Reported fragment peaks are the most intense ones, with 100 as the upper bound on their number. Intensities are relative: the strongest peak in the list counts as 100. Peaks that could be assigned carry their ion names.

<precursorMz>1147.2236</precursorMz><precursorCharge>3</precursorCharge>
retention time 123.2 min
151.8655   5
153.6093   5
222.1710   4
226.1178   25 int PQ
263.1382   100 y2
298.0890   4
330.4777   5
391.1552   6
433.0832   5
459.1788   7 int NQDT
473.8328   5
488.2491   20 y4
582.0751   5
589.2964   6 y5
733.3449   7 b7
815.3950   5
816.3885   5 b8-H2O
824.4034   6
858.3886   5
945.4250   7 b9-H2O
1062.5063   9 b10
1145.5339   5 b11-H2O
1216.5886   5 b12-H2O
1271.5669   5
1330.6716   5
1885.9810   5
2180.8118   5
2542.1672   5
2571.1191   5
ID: DFAGQTLTEVTAGQQVFLSTAITNNQDTPQPF
How sure: 60%
Competing matches: something else 40%
Measured neutral mass: 3438.649 Da

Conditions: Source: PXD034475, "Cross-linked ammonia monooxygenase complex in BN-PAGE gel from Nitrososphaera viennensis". The sample under study is from Nitrososphaera viennensis EN76. The study investigates the subunit composition and structure of the archaeal ammonia monooxygenase (AMO) complex. This dataset holds the in-gel DSSO cross-linking of the AMO band cut from a blue-native PAGE gel of Nitrososphaera viennensis membrane extracts, one sample measured with and without FAIMS at several compensation voltages. Conditions of this sample: strain: EN76; material: membrane protein complex (ammonia monooxygenase band); treatment: DSSO cross-linking; medium: freshwater medium with ammonium chloride and pyruvate, continuous culture; extract: DDM membrane extract, BN-PAGE band 7. Enzymatic digestion was performed using trypsin. Setup: Q Exactive HF, HCD.